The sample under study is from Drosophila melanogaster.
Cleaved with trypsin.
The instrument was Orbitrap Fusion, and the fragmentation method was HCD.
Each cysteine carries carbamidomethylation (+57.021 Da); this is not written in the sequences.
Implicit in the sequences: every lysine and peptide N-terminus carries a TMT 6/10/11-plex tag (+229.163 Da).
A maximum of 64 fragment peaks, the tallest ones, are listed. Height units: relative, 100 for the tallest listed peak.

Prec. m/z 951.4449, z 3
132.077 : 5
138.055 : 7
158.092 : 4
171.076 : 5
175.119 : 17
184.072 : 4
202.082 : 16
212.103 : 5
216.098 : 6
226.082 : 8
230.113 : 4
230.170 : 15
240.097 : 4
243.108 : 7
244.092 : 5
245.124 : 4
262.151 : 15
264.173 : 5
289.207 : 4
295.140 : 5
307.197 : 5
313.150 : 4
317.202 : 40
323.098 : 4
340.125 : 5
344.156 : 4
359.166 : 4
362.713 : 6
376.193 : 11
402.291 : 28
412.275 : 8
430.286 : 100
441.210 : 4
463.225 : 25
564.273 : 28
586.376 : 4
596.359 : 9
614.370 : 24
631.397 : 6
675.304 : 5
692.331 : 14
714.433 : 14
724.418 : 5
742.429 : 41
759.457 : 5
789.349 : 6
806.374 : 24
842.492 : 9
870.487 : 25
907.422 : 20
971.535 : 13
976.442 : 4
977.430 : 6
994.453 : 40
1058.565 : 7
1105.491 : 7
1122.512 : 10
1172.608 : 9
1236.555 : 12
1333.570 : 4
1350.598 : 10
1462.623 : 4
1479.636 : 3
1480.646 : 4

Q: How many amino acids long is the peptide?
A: 24 residues long.

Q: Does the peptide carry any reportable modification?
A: Nope.

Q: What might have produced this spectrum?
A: SIPSQQTSNSNENNQSTNQTSNSR [confident, 99%]

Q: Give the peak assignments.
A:
ion	m/z
y1-NH3	158.092
y1	175.119
SN-H2O internal	184.072
SN internal	202.082
QT-H2O internal	212.103
SQ internal	216.098
NE-H2O internal	226.082
QT internal	230.113
intact tag	230.170
NQ internal	243.108
NE internal	244.092
y2-NH3	245.124
y2	262.151
a1	289.207
PSQ-H2O internal	295.140
PSQ internal	313.150
b1	317.202
SQQ internal	344.156
y3-NH3	359.166
y3	376.193
a2	402.291
b2-H2O	412.275
b2	430.286
PSQQ internal	441.210
y4	463.225
y5	564.273
a4	586.376
b4-H2O	596.359
b4	614.370
y6-NH3	675.304
y6	692.331
a5	714.433
b5-H2O	724.418
b5	742.429
y7-NH3	789.349
y7	806.374
a6	842.492
b6	870.487
y8	907.422
b7	971.535
y9-H2O	976.442
y9-NH3	977.430
y9	994.453
b8	1058.565
y10-NH3	1105.491
y10	1122.512
b9	1172.608
y11	1236.555
y12-NH3	1333.570
y12	1350.598
y13-NH3	1462.623
y13	1479.636
y13 iso1	1480.646

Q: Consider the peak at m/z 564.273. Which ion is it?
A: mz=564.273; ion=y5; description=the last 5 residues (TSNSR), charge 1+

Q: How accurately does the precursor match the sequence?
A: From the calculated m/z, 951.4450, an error of -0.1 ppm follows.

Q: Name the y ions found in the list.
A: y1, y2, y3, y4, y5, y6, y7, y8, y9, y10, y11, y12 and y13.